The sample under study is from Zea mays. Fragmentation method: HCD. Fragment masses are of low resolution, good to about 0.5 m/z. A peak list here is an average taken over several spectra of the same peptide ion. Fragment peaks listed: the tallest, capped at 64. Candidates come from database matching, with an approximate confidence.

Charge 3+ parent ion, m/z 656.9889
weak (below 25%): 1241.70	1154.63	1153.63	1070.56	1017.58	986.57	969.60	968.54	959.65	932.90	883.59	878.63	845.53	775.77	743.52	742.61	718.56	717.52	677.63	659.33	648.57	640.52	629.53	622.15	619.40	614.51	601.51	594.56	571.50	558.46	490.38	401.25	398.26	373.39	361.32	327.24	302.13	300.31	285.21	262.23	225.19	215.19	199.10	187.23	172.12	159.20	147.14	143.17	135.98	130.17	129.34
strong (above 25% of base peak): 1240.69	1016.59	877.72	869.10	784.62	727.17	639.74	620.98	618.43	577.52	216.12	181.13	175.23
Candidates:
1) SQWDVLSHGNQVQEVSR (confident)
PTMs: none
Theoretical neutral mass: 1967.9450 Da
Cleavages seen: 15 of 16
Residues the ladder does not order: S1-Q2
Annotation: y_1 175.23, y_2 262.23, y_3 361.32, y_4 490.38, y_5 618.43, y_6 717.52, y_7 845.53, y_8 959.65, y_9 1016.59, y_10 1153.63, y_10++ 577.52, y_11 1240.69, y_11++ 620.98, y_12++ 677.63, y_13++ 727.17, y_14++ 784.62, y_15++ 877.72, b_2 216.12, b_2-NH3 199.10, immonium W 159.20, y_5 M+1 619.40, y_6 M+1 718.56, y_9 M+1 1017.58, y_10 M+1 1154.63, y_11 M+1 1241.70